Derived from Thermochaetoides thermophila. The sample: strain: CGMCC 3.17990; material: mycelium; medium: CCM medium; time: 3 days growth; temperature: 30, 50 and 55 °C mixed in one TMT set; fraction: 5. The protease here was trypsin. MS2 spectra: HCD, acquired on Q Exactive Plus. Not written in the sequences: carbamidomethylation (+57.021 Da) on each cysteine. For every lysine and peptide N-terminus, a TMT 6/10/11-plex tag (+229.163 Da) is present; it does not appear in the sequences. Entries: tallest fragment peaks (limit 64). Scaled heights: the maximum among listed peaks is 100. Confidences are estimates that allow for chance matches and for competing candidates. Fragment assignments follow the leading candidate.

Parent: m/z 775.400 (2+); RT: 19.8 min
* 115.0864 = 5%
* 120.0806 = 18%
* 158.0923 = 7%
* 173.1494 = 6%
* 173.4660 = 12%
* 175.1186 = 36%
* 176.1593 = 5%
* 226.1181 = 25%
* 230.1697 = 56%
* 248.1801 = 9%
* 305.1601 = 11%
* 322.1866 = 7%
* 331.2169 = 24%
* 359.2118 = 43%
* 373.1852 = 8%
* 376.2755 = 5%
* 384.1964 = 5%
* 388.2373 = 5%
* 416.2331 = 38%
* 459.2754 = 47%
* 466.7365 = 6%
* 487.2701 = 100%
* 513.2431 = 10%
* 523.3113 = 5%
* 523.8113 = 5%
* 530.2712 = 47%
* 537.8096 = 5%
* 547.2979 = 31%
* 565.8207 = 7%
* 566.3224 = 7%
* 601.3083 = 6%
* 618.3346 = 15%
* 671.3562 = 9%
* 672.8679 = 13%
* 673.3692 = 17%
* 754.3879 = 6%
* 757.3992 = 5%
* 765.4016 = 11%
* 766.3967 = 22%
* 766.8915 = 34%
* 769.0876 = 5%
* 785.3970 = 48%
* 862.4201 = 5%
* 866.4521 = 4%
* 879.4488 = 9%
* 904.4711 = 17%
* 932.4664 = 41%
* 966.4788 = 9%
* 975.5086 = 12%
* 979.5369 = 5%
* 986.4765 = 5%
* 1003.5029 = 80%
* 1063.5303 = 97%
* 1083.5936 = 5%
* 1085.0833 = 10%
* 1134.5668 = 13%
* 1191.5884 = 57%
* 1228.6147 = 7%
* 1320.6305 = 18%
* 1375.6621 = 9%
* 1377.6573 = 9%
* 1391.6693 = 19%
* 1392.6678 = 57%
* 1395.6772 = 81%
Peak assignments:
175.1186  y1
322.1866  y2
547.2979  y4
618.3346  y5
765.4016  y6
879.4488  y7
966.4788  y8
1063.5303  y9
1134.5668  y10
1191.5884  y11
359.2118  b1
416.2331  b2
487.2701  b3
671.3562  b5
785.3970  b6
932.4664  b7
1003.5029  b8
1228.6147  b10
158.0923  y1-NH3
305.1601  y2-NH3
530.2712  y4-NH3
601.3083  y5-NH3
862.4201  y7-NH3
986.4765  b8-NH3
331.2169  a1
388.2373  a2
459.2754  a3
757.3992  a6
904.4711  a7
975.5086  a8
766.3967  precursor-H2O^2
766.8915  precursor-NH3^2
226.1181  PQ internal
373.1852  PQF internal
120.0806  imm. F
230.1697  intact tag
Assignment: EGAPSNFAPQFR
Confidence: 0.99
Molecular formula: C67[13C]4H105N18[15N]O20 | Calculated mass: 1548.7888 Da | Bonds covered: 10 of 11 | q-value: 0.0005 | Protein: 40S ribosomal protein s10-like protein (CTHT_0002610, G0RZD8) | Residues: 135-146 | Neutral mass: 1548.785 Da